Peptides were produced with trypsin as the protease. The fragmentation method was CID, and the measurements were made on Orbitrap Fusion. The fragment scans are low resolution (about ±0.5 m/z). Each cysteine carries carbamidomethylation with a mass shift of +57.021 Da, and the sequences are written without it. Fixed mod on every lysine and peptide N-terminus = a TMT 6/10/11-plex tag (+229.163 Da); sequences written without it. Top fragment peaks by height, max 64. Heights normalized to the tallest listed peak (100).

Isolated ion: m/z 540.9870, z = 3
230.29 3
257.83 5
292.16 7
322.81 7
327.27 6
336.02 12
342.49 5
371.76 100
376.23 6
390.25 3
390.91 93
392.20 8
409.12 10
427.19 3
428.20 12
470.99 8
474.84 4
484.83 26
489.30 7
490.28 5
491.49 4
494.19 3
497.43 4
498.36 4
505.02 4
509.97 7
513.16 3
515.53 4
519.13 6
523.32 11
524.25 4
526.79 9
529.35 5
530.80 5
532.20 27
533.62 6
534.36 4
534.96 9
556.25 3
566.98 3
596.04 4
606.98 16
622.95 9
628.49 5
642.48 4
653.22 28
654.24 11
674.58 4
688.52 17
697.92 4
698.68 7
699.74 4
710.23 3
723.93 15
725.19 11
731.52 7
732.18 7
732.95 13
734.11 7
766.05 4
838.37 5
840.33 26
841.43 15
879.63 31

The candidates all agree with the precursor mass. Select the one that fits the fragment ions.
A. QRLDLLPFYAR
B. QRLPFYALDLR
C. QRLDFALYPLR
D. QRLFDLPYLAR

It is A, QRLDLLPFYAR. Matched b and y ions by option: 15 for A, 3 for B, 6 for C and 5 for D.

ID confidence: 0.99
Annotation: 327.27 y(5) 2+, 371.76 b(4) 2+, 409.12 y(3), 428.20 b(5) 2+, 484.83 b(6) 2+, 534.96 precursor-H2O 3+, 556.25 y(4), 606.98 b(8) 2+, 653.22 y(5), 654.24 y(5) 13C, 688.52 b(9) 2+, 723.93 b(10) 2+, 879.63 y(7)